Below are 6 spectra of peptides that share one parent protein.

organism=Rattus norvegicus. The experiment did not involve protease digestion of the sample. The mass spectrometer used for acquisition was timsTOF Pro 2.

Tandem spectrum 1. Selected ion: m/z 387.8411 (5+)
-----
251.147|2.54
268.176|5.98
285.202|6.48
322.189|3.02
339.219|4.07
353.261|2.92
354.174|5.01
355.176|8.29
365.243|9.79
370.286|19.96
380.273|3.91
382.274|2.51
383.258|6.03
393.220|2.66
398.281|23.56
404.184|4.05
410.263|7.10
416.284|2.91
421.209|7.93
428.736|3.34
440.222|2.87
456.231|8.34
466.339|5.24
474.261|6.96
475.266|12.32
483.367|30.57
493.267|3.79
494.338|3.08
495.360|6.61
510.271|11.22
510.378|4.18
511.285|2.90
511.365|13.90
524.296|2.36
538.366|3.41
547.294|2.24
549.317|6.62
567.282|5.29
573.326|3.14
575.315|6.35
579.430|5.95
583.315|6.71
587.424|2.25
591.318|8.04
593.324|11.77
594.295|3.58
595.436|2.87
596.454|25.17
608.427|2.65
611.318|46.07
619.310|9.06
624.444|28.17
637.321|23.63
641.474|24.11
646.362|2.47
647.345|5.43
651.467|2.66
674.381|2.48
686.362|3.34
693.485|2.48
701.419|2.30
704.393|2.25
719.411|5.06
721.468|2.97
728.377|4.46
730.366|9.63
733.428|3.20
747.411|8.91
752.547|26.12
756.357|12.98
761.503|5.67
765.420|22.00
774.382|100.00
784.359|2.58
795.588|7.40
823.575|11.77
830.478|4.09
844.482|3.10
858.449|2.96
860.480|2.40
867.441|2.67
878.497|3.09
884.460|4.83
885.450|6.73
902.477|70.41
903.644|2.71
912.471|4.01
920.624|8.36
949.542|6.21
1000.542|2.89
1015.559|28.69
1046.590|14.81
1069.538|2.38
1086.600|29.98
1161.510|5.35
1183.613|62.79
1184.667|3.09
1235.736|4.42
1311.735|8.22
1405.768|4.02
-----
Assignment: RKLILKPAIKYTRPTH - secure
Ions assigned: 354.174 is y3; 510.271 is y4; 611.318 is y5; 774.382 is y6; 902.477 is y7; 1015.559 is y8; 1086.600 is y9; 1311.735 is y11; 285.202 is b2; 398.281 is b3; 511.365 is b4; 624.444 is b5; 752.547 is b6; 920.624 is b8; 594.295 is y5-NH3; 756.357 is y6-H2O; 884.460 is y7-H2O; 885.450 is y7-NH3; 583.315 is y10-H2O 2+; 704.393 is y12-NH3 2+; 268.176 is b2-NH3; 380.273 is b3-H2O; 494.338 is b4-NH3; 416.284 is b7-H2O 2+; 370.286 is a3; 483.367 is a4; 596.454 is a5; 421.209 is internal-YTR; 573.326 is internal-PAIKY; 674.381 is internal-PAIKYT

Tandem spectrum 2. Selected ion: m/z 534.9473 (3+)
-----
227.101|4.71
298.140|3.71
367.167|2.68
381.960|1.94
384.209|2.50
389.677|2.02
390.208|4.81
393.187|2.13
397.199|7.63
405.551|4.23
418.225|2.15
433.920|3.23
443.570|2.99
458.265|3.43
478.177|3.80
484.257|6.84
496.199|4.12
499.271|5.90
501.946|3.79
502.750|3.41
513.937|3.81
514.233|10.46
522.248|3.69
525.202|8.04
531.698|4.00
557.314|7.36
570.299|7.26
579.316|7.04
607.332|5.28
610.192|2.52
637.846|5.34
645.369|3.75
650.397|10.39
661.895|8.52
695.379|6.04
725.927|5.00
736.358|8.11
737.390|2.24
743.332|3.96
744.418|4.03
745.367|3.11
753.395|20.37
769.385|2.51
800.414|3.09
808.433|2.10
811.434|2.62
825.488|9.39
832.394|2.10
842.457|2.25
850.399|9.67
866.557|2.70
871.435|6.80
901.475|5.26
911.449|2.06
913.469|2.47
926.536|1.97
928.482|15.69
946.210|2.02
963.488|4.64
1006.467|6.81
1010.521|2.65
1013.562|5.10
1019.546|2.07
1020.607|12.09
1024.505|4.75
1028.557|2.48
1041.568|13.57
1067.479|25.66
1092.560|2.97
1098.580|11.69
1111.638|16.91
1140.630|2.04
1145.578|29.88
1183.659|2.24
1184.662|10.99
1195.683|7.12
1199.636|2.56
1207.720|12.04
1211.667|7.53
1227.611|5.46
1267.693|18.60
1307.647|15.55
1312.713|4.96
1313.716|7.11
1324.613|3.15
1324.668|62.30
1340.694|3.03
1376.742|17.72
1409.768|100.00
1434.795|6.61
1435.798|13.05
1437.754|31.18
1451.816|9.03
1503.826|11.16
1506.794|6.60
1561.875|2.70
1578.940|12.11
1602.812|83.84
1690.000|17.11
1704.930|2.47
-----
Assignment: PEAVSEKREIQGLF - secure
Ions assigned: 1376.742 is y12; 753.395 is y13 2+; 227.101 is b2; 298.140 is b3; 397.199 is b4; 570.299 is b10 2+; 1324.668 is b12; 1437.754 is b13; 1307.647 is b12-NH3; 1409.768 is a13

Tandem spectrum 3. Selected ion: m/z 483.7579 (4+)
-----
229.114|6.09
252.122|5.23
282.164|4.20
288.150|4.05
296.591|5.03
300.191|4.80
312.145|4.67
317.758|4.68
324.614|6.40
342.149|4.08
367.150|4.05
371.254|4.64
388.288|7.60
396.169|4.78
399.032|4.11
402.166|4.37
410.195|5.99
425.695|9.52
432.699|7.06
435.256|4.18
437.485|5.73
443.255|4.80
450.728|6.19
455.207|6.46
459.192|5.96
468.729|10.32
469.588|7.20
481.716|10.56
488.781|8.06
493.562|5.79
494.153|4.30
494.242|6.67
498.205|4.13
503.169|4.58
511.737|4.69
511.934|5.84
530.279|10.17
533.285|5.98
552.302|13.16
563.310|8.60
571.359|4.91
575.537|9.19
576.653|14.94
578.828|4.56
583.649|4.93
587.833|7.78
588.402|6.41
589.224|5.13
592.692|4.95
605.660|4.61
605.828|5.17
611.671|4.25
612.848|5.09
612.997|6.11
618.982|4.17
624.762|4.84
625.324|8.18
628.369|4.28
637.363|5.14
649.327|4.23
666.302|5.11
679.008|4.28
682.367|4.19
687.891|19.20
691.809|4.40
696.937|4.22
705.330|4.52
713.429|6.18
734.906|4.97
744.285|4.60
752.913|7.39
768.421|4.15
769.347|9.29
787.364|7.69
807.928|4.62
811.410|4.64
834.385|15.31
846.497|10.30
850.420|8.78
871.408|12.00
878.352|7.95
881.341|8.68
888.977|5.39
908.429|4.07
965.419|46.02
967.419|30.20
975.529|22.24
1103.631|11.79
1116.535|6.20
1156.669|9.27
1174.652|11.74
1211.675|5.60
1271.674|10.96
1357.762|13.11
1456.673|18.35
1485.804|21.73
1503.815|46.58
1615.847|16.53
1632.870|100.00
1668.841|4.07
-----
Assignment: VSIEETVAKEEESLKLK - secure
Ions assigned: 388.288 is y3; 588.402 is y5; 846.497 is y7; 975.529 is y8; 1103.631 is y9; 552.302 is y9 2+; 1174.652 is y10; 587.833 is y10 2+; 637.363 is y11 2+; 687.891 is y12 2+; 1503.815 is y13; 1632.870 is y14; 611.671 is y16 3+; 300.191 is b3; 371.254 is y3-NH3; 571.359 is y5-NH3; 1156.669 is y10-H2O; 578.828 is y10-H2O 2+; 628.369 is y11-H2O 2+; 1357.762 is y12-NH3; 1485.804 is y13-H2O; 1615.847 is y14-NH3; 807.928 is y14-H2O 2+; 811.410 is b8-H2O

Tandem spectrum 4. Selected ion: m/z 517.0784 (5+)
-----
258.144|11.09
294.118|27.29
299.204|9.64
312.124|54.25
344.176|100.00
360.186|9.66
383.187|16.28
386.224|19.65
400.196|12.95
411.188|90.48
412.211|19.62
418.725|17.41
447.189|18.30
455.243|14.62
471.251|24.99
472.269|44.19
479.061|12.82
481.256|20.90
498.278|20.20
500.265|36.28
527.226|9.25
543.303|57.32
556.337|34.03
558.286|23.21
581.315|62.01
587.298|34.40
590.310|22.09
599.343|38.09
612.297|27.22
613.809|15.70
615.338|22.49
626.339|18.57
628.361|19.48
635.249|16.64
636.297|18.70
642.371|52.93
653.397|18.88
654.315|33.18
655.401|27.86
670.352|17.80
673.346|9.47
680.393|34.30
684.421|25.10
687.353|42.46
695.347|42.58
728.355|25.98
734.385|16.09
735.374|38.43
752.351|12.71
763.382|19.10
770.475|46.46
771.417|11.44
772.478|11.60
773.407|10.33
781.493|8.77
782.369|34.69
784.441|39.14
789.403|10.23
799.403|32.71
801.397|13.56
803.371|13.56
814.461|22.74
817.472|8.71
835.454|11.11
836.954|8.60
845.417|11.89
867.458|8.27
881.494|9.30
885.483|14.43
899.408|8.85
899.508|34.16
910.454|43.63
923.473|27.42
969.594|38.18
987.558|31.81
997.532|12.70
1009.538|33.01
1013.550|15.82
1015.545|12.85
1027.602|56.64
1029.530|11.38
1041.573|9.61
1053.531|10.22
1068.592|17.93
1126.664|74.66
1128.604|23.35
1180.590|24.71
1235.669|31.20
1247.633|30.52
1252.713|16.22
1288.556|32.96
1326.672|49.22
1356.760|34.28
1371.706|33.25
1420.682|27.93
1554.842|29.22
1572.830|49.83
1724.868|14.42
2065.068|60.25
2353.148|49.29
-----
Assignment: SSHVKDGAKVSETEVKEKVAKPDL - secure
Ions assigned: 344.176 is y3; 472.269 is y4; 543.303 is y5; 642.371 is y6; 770.475 is y7; 899.508 is y8; 1027.602 is y9; 1126.664 is y10; 628.361 is y11 2+; 1356.760 is y12; 1572.830 is y14; 1247.633 is y23 2+; 312.124 is b3; 411.188 is b4; 654.315 is b6; 782.369 is b8; 910.454 is b9; 1009.538 is b10; 1326.672 is b13; 728.355 is b14 2+; 455.243 is y4-NH3; 881.494 is y8-H2O; 670.352 is y12-NH3 2+; 734.385 is y13-H2O 2+; 1554.842 is y14-H2O; 1013.550 is y19-NH3 2+; 294.118 is b3-H2O; 636.297 is b6-H2O; 258.144 is internal-KE; 299.204 is internal-AKV; 412.211 is internal-AKPD

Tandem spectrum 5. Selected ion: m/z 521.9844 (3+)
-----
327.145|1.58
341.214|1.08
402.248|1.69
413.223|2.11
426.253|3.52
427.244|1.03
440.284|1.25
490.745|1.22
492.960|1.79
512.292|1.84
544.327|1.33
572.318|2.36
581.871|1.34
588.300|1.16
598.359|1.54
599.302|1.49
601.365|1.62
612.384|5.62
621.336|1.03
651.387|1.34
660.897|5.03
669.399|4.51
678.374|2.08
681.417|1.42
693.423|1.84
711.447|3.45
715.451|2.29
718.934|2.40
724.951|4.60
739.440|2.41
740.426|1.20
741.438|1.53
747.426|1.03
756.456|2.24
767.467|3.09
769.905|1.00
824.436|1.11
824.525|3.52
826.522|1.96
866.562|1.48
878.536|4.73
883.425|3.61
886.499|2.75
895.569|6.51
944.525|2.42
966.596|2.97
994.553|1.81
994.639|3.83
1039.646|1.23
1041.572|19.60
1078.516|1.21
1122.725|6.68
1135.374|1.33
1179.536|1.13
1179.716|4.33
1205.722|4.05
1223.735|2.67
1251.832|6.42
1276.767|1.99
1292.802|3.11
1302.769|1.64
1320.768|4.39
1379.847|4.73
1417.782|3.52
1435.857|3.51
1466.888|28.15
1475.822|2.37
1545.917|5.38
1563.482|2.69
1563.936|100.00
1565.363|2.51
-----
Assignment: PSEKKVAIIRTPPK - secure
Ions assigned: 341.214 is y3; 598.359 is y5; 711.447 is y6; 824.525 is y7; 895.569 is y8; 994.639 is y9; 1379.847 is y12; 1466.888 is y13; 669.399 is b6; 740.426 is b7; 427.244 is b8 2+; 966.596 is b9; 1122.725 is b10; 1223.735 is b11; 612.384 is b11 2+; 1320.768 is b12; 660.897 is b12 2+; 693.423 is y6-H2O; 878.536 is y8-NH3; 681.417 is y12-H2O 2+; 724.951 is y13-H2O 2+; 651.387 is b6-H2O; 1205.722 is b11-H2O; 1302.769 is b12-H2O; 1292.802 is a12; 1563.936 is parent

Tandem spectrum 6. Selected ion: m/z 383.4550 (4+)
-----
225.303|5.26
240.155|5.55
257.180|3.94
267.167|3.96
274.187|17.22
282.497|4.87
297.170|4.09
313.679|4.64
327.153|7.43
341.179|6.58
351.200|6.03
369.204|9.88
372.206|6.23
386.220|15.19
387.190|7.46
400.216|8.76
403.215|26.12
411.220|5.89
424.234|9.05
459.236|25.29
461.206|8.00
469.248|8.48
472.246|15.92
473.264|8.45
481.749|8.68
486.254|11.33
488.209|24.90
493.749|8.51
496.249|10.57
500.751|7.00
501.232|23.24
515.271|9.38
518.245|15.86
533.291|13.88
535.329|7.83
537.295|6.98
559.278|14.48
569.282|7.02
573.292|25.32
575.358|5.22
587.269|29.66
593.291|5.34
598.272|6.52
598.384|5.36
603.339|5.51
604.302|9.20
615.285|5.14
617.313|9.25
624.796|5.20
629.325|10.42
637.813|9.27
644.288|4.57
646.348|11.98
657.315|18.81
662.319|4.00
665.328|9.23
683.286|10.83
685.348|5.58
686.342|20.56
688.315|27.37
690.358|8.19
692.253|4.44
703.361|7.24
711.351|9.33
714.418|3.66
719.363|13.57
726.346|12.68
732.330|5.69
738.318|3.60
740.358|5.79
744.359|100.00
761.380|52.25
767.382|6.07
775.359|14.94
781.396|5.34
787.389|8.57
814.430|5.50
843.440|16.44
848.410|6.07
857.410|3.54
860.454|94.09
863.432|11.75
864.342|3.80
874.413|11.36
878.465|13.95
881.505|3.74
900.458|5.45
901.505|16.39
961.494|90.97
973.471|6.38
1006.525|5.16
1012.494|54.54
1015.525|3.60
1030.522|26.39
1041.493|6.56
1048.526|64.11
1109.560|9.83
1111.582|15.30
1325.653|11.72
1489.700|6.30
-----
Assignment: KKEPSTVSRDEVR - secure
Ions assigned: 274.187 is y2; 403.215 is y3; 518.245 is y4; 761.380 is y6; 860.454 is y7; 961.494 is y8; 1048.526 is y9; 573.292 is y10 2+; 637.813 is y11 2+; 629.325 is b11 2+; 501.232 is y4-NH3; 657.315 is y5-NH3; 744.359 is y6-NH3; 843.440 is y7-NH3; 472.246 is y8-H2O 2+; 1030.522 is y9-H2O; 369.204 is b3-NH3; 1111.582 is b10-NH3; 488.209 is internal-SRDE

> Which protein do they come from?
Microtubule-associated protein 2 (Map2, P15146).